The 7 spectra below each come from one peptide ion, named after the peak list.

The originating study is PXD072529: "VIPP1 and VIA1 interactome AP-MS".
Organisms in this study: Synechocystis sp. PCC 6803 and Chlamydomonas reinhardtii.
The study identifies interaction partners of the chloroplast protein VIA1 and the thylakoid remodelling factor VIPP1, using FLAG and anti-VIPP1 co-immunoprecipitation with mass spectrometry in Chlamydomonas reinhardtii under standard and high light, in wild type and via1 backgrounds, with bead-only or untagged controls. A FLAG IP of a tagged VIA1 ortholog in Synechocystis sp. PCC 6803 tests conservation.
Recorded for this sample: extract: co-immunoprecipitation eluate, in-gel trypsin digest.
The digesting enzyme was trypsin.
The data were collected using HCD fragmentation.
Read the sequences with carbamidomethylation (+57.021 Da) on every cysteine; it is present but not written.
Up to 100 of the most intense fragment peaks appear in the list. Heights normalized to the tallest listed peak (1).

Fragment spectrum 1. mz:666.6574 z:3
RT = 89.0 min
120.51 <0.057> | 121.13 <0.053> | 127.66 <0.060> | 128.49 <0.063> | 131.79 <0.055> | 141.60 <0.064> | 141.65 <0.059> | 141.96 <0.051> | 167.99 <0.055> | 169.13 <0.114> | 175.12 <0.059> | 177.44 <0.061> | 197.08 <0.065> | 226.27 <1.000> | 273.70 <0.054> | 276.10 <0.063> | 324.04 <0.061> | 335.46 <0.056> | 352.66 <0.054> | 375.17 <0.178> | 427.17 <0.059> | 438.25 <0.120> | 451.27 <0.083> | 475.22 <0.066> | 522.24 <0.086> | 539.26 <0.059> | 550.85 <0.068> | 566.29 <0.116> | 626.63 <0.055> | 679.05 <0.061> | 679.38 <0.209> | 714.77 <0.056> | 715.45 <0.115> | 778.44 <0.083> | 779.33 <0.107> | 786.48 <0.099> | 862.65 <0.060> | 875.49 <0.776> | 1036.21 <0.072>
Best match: M[Oxidation]QVFQEESQPVIDYLR [0.99]
Elemental formula: C88H136N22O29S
Calculated monoisotopic mass: 1996.9564 Da
Measured neutral mass: 1996.950 Da
Fragment matches: [(175.12, "y1"), (276.10, "b2"), (375.17, "b3"), (438.25, "y7 2+"), (451.27, "y3"), (522.24, "b4"), (566.29, "y4"), (679.38, "y5"), (778.44, "y6"), (779.33, "b6"), (875.49, "y7")]

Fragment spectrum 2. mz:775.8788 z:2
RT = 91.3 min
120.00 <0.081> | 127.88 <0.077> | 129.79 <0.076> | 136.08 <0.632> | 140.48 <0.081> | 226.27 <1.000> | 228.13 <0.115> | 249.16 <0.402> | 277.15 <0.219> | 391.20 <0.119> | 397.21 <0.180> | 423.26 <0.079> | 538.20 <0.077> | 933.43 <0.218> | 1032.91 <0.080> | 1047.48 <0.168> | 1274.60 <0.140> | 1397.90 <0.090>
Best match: YLNLNYMEIYSK [0.90]
Elemental formula: C72H107N15O21S
Calculated monoisotopic mass: 1549.7487 Da
Measured neutral mass: 1549.743 Da
Fragment matches: [(136.08, "imm Y"), (228.13, "int. LN"), (249.16, "a2"), (277.15, "b2"), (391.20, "b3"), (397.21, "y3"), (538.20, "int. NYME"), (933.43, "y7"), (1047.48, "y8"), (1274.60, "y10")]

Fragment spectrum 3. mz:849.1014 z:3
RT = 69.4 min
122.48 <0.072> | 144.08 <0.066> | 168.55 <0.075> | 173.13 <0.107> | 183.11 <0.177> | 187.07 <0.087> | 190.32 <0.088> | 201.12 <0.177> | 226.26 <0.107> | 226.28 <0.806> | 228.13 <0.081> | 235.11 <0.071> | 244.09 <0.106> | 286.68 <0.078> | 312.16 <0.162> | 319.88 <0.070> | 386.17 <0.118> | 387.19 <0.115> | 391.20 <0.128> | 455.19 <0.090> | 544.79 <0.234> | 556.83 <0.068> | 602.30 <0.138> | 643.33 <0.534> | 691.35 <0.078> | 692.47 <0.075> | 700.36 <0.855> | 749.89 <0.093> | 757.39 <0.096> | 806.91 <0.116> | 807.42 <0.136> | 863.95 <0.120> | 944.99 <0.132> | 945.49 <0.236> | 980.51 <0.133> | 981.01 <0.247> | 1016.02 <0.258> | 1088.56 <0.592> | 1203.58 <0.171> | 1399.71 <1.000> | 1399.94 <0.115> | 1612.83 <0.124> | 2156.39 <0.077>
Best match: LSADQAAYINVPVDGPYKPAHYR [0.99]
Elemental formula: C116H173N31O34
Calculated monoisotopic mass: 2544.2761 Da
Measured neutral mass: 2544.282 Da
Fragment matches: [(173.13, "a2"), (183.11, "b2-H2O"), (187.07, "int. AD"), (201.12, "b2"), (228.13, "int. IN"), (235.11, "int. AY"), (244.09, "int. DQ"), (312.16, "int. PVD"), (386.17, "int. ADQA"), (387.19, "b4"), (391.20, "int. YIN"), (544.79, "y9 2+"), (602.30, "y10 2+"), (643.33, "y5"), (691.35, "y12-H2O 2+"), (700.36, "y12 2+"), (749.89, "y13 2+"), (806.91, "y14 2+"), (807.42, "y14 2+ isotope"), (944.99, "y16 2+"), (945.49, "y16 2+ isotope"), (980.51, "y17 2+"), (981.01, "y17 2+ isotope"), (1016.02, "y18 2+"), (1088.56, "y9"), (1203.58, "y10"), (1399.71, "y12"), (1612.83, "y14")]

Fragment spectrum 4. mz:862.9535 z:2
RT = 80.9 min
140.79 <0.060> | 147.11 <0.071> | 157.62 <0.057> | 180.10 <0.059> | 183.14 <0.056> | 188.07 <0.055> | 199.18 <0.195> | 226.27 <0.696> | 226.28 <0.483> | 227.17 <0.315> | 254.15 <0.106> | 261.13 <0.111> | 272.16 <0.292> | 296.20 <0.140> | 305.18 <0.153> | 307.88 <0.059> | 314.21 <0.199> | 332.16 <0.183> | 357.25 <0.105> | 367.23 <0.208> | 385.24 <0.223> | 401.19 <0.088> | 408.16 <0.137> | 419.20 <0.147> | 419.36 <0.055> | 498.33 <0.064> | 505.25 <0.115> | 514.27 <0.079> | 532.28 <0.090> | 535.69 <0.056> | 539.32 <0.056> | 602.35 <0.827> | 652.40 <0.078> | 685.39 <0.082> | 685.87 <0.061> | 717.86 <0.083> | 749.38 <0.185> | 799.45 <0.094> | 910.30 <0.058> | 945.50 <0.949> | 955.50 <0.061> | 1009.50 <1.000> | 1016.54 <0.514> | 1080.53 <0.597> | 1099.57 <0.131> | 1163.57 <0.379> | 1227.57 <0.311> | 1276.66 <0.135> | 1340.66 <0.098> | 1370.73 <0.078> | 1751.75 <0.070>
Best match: LLSALM[Oxidation]APYM[Oxidation]PSLSAK [0.99]
Elemental formula: C77H129N17O23S2
Calculated monoisotopic mass: 1723.8889 Da
Measured neutral mass: 1723.892 Da
Fragment matches: [(147.11, "y1"), (199.18, "a2"), (227.17, "b2"), (254.15, "int. LSA-H2O"), (261.13, "int. LM[Oxidation]"), (272.16, "int. LSA"), (296.20, "b3-H2O"), (305.18, "y3"), (314.21, "b3"), (332.16, "int. ALM[Oxidation]"), (357.25, "a4"), (367.23, "b4-H2O"), (385.24, "b4"), (408.16, "int. PYM[Oxidation]"), (419.20, "int. SALM[Oxidation]"), (498.33, "b5"), (505.25, "y9 2+"), (602.35, "y6"), (652.40, "b7-CH4SO"), (685.39, "y7-CH4SO"), (749.38, "y7"), (945.50, "y9-CH4SO"), (1009.50, "y9"), (1016.54, "y10-CH4SO"), (1080.53, "y10"), (1163.57, "y11-CH4SO"), (1227.57, "y11"), (1276.66, "y12-CH4SO"), (1340.66, "y12")]

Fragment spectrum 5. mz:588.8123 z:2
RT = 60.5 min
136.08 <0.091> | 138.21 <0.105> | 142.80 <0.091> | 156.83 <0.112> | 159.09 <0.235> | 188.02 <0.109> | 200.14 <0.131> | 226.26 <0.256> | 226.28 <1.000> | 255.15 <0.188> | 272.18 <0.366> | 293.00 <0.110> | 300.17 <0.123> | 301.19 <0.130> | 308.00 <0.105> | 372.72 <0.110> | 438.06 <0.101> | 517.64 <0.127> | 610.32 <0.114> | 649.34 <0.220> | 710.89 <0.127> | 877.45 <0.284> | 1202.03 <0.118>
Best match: WLLDPNHPGK [0.90]
Elemental formula: C55H81N15O14
Calculated monoisotopic mass: 1175.6087 Da
Measured neutral mass: 1175.610 Da
Fragment matches: [(159.09, "imm W"), (272.18, "a2"), (300.17, "b2"), (301.19, "y3"), (649.34, "y6"), (877.45, "y8")]

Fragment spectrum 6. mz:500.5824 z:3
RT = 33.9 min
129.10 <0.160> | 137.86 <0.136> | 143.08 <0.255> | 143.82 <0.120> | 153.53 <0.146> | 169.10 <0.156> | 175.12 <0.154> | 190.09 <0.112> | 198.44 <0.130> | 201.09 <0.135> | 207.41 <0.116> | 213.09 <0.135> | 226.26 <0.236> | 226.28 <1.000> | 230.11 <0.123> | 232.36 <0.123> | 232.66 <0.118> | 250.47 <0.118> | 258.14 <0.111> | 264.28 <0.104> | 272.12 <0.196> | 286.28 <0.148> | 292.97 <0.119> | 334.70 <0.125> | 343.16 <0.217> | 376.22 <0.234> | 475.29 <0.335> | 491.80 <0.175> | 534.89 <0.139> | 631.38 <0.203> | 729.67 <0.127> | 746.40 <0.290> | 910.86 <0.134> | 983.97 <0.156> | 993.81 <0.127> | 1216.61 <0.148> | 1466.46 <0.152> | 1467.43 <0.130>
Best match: AAAEAPDQDGVVTQK [0.90]
Elemental formula: C62H102N18O25
Calculated monoisotopic mass: 1498.7264 Da
Measured neutral mass: 1498.725 Da
Fragment matches: [(129.10, "y1-H2O"), (143.08, "b2"), (258.14, "y2-NH3"), (272.12, "int. AAE"), (343.16, "b4"), (376.22, "y3"), (475.29, "y4"), (631.38, "y6"), (746.40, "y7")]

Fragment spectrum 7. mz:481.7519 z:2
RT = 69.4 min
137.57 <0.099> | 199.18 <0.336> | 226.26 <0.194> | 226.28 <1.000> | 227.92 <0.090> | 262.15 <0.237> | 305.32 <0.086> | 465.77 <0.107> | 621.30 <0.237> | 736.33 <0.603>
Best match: LIDMLDSR [0.90]
Elemental formula: C40H71N11O14S
Calculated monoisotopic mass: 961.4903 Da
Measured neutral mass: 961.489 Da
Fragment matches: [(199.18, "a2"), (262.15, "y2"), (621.30, "y5"), (736.33, "y6")]